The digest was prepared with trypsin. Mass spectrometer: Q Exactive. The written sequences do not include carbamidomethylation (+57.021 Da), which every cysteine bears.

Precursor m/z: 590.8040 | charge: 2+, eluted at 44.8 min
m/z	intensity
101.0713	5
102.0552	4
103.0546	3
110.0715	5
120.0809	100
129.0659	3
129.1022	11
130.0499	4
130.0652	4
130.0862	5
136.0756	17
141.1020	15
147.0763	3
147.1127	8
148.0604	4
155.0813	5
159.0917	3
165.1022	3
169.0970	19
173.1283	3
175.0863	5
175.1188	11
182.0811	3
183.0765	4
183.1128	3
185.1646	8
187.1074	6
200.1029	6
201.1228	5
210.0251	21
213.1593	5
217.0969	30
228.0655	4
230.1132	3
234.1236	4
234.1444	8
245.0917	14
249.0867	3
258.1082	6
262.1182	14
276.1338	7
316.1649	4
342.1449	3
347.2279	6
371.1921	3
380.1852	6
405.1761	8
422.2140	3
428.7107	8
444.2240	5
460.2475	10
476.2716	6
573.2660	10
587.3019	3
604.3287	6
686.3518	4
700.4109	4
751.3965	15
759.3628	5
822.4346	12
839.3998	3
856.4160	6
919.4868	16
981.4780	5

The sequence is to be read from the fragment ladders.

From precursor m/z 590.8040 and charge 2+, the neutral mass comes to 1179.593 Da.

Series: y; read from: C-terminus; start: water plus a proton (19.018):
y1 147.1127: +128.0949 = K
y2 234.1444: +87.0317 = S
y3 347.2279: +113.0835 = L/I
y4 476.2716: +129.0437 = E
y5 604.3287: +128.0571 = Q
y6 751.3965: +147.0678 = F
y7 822.4346: +71.0381 = A
y8 919.4868: +97.0522 = P
Remaining mass between the last y ion and MH+: 261.11 = tentatively F + N, order unknown

What the steps support is <261.11>PAFQELSK; they leave the rest open. Read L as L or I.

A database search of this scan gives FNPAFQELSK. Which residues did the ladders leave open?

FN weighs 261.111, for the gap of 261.11.
Peptide mass: 1179.592 Da (calculated).

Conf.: high
Interpreted peaks: 147.11 -> y1 | 234.14 -> y2 | 347.23 -> y3 | 476.27 -> y4 | 604.33 -> y5 | 751.40 -> y6 | 822.43 -> y7 | 919.49 -> y8 | 460.25 -> y8^2+ | 262.12 -> b2 | 129.10 -> y1-H2O | 130.09 -> y1-NH3 | 587.30 -> y5-NH3 | 245.09 -> b2-NH3 | 342.14 -> b3-NH3 | 234.12 -> a2 | 141.10 -> int. PA-CO | 169.10 -> int. PA | 173.13 -> int. LS-CO | 183.11 -> int. LS-H2O | 201.12 -> int. LS | 230.11 -> int. QE-CO | 258.11 -> int. QE | 276.13 -> int. FQ | 316.16 -> int. PAF | 371.19 -> int. QEL | 405.18 -> int. FQE | 444.22 -> int. PAFQ | 573.27 -> int. PAFQE | 686.35 -> int. PAFQEL | 101.07 -> Q immonium | 102.06 -> E immonium | 120.08 -> F immonium